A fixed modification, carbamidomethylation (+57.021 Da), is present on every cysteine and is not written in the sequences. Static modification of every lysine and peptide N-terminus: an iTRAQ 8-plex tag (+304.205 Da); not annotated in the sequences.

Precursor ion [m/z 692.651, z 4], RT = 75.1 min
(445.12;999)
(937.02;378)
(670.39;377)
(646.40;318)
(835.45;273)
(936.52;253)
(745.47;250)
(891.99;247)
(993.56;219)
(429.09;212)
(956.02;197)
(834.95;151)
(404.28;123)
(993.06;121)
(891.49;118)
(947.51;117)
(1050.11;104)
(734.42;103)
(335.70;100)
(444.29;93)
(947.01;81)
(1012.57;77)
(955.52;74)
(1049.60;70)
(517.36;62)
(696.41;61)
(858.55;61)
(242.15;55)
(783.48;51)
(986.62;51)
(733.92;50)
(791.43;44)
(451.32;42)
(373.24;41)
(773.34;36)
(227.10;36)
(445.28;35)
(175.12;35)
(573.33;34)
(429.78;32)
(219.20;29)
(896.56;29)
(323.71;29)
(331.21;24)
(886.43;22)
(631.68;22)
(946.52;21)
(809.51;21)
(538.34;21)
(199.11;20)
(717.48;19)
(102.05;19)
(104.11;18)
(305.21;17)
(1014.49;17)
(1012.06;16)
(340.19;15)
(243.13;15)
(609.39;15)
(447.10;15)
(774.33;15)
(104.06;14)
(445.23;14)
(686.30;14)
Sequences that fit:
* VLEVLQLSDALRDDILPELGVR 99%
Formula: C116[13C]7H211N32[15N]O38
Explained intensity: 66%
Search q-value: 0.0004
Peak labels:
ion	m/z
imm E	102.05
y1	175.12
PE-CO internal	199.11
PE internal	227.10
LQ internal	242.15
LE internal	243.13
intact tag	305.21
y3	331.21
y6 2+	335.70
LPE internal	340.19
b1	404.28
y4	444.29
b2	517.36
y5	573.33
b3	646.40
y6	670.39
a4	717.48
y13 2+	733.92
b4	745.47
y7	783.48
y14 2+	791.43
y15 2+	834.95
y15 2+ 13C	835.45
b5	858.55
y16 2+	891.49
y16 2+ 13C	891.99
y8	896.56
b14 2+	936.52
b14 2+ 13C	937.02
y17-H2O 2+	946.52
y17-NH3 2+	947.01
y17-NH3 2+ 13C	947.51
y17 2+	955.52
b6	986.62
b15 2+	993.06
y9-H2O	993.56
y18 2+	1012.06
b16 2+	1049.60
b16 2+ 13C	1050.11

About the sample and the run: Organism: Rattus rattus. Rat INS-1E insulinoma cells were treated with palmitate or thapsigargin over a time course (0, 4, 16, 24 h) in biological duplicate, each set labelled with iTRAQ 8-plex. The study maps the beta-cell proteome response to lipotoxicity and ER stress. The sample: material: INS-1E insulinoma cells; strain: INS-1E. Proteins were cut into peptides with trypsin. Mass spectrometer: LTQ Orbitrap Velos. Fragmentation method: HCD.